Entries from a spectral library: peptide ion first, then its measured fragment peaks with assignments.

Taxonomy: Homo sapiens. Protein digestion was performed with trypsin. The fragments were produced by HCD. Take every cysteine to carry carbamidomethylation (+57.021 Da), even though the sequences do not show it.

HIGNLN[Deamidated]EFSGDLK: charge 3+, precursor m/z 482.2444
[102.056,23.6] immonium E
[104.053,5.0]
[110.072,36.7] immonium H
[120.081,100.0] immonium F
[127.087,10.8]
[129.103,25.0] y1-H2O
[130.051,6.3]
[130.066,8.0]
[130.087,13.5] y1-NH3
[132.081,4.7]
[136.076,34.7]
[141.103,7.2]
[143.118,9.7]
[145.098,7.3]
[147.113,21.7] y1
[157.135,5.4]
[158.092,5.2]
[159.077,5.1]
[159.092,13.7]
[173.093,6.2]
[173.129,5.9]
[175.089,5.8]
[175.120,32.4]
[178.135,5.3]
[187.145,9.4]
[193.098,8.8]
[199.073,6.1]
[200.140,4.6]
[201.125,11.1]
[207.113,4.8] internal FS-CO
[215.140,5.8]
[217.083,9.1] internal N[Deamidated]E-CO
[223.156,21.7] a2
[226.118,5.3]
[235.109,6.9] internal FS
[238.083,6.4]
[245.077,7.7] internal N[Deamidated]E
[245.643,5.2]
[251.151,20.2] b2
[260.089,9.7] internal SGD
[260.198,27.2] y2
[266.078,13.2]
[272.173,4.7]
[288.204,5.1]
[329.694,7.8]
[365.147,4.5]
[407.156,6.0] internal FSGD
[422.216,33.1] b4
[432.248,7.3] y4
[488.284,5.0]
[507.305,5.1] a5
[519.281,23.6] y5
[535.301,17.9] b5
[545.792,4.7]
[601.371,10.4]
[610.342,5.2]
[650.330,10.1] b6
[666.348,25.4] y6
[718.369,4.2]
[723.334,5.7]
[751.379,5.8] a7
[779.375,6.3] b7
[793.426,5.3]
[795.394,6.6] y7
Match confidence: firm